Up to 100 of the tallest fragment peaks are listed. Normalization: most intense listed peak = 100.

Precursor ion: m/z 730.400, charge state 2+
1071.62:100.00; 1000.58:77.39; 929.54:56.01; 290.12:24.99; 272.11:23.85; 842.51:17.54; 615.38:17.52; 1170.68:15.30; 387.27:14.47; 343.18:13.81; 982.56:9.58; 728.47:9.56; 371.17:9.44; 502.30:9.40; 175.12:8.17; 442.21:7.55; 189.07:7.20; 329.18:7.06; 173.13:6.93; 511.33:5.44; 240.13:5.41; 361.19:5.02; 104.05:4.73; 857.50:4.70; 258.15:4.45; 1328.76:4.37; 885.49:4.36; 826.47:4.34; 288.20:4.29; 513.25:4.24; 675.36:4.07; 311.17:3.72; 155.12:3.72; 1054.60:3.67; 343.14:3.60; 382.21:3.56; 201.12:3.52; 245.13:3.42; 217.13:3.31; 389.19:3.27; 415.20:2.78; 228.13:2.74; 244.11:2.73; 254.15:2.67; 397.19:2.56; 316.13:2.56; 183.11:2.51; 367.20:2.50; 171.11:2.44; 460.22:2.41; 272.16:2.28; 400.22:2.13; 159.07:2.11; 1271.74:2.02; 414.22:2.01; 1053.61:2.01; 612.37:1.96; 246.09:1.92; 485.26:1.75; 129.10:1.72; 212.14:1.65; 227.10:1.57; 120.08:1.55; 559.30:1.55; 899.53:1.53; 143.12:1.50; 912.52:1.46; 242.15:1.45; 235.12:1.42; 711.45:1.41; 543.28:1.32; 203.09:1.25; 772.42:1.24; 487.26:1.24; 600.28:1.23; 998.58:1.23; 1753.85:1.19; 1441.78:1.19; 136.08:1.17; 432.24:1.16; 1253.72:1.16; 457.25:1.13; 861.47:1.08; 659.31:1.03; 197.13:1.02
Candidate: MGTVAASNILDVLR (0.99)
Mods: none
Molecular formula: C62H110N18O20S
Monoisotopic mass: 1458.7864 Da
Bonds covered: 13 of 13
Source protein: Hydroxyacid dehydrogenase (HWQ14_06310, A0A7H8UBS4)
Position in protein: 293-306
Observed mass: 1458.785 Da
Interpreted peaks:
- 104.05: immonium M
- 143.12: internal-VA-CO
- 159.07: internal-GT
- 171.11: internal-VA
- 173.13: internal-TV-CO
- 175.12: y1
- 183.11: internal-TV-H2O
- 189.07: b2
- 201.12: internal-TV
- 228.13: internal-NI
- 240.13: internal-GTV-H2O
- 242.15: internal-VAA
- 254.15: internal-TVA-H2O
- 258.15: internal-GTV
- 272.11: b3-H2O
- 272.16: internal-TVA
- 288.20: y2
- 290.12: b3
- 329.18: internal-GTVA
- 361.19: a4
- 371.17: b4-H2O
- 387.27: y3
- 389.19: b4
- 442.21: b5-H2O
- 460.22: b5
- 502.30: y4
- 513.25: b6-H2O
- 600.28: b7-H2O
- 615.38: y5
- 711.45: y6-NH3
- 728.47: y6
- 842.51: y7
- 912.52: y8-NH3
- 929.54: y8
- 982.56: y9-H2O
- 1000.58: y9
- 1053.61: y10-H2O
- 1054.60: y10-NH3
- 1071.62: y10
- 1170.68: y11
- 1253.72: y12-H2O
- 1271.74: y12
- 1328.76: y13

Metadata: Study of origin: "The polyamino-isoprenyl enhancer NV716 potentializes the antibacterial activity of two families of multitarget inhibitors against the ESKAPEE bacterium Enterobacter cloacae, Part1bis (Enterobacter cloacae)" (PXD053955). The sample originates from Enterobacter cloacae. enzyme=trypsin. Mass spectrometer used: Q Exactive Plus. Where isotope peaks gave a fragment's charge, it was converted to its singly charged m/z.